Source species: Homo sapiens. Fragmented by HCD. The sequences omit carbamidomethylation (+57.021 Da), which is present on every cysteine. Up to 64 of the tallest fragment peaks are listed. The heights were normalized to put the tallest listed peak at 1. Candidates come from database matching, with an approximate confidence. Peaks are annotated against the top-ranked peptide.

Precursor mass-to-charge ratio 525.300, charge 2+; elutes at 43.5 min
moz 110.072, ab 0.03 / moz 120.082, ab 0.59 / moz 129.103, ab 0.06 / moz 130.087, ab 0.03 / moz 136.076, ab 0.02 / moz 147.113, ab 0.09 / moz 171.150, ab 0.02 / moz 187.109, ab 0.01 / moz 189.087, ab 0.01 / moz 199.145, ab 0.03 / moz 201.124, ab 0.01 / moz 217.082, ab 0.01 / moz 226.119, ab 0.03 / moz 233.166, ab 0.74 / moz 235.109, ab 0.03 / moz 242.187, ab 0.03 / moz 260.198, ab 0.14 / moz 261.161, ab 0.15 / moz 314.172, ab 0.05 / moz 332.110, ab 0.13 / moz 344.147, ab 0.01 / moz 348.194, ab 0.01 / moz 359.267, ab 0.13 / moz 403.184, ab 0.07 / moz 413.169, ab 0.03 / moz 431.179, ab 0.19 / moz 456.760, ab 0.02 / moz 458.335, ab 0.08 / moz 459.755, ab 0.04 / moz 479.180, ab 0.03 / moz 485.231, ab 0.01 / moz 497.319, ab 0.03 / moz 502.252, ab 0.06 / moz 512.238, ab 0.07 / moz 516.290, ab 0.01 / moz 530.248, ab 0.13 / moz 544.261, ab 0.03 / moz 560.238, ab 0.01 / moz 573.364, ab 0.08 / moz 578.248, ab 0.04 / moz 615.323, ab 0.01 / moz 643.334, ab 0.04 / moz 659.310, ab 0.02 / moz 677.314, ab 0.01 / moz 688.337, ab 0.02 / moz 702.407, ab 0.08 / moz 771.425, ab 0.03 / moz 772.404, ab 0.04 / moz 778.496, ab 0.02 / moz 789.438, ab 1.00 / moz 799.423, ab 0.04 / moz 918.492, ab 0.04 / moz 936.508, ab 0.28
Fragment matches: 120.082: immonium F, 129.103: y1-18, 130.087: y1-17, 147.113: y1, 171.150: int(VV-28), 189.087: int(SE-28), 199.145: int(VV), 217.082: int(SE), 233.166: a2, 235.109: int(FS), 242.187: y2-18, 260.198: y2, 261.161: b2, 314.172: int(DVV), 332.110: int(SED), 344.147: int(EDV), 348.194: b3, 359.267: y3, 431.179: int(SEDV), 458.335: y4, 459.755: y8-18^2, 479.180: int(FSED), 516.290: precursor-18^2, 573.364: y5, 702.407: y6, 771.425: y7-18, 789.438: y7, 918.492: y8-18, 936.508: y8
Sequence: LFSEDVVLK 0.99
Modifications: none
Formula: C49H80N10O15
Matched intensity: 84%
Precursor neutral mass: 1048.585 Da
Order not fixed by the main ion series: none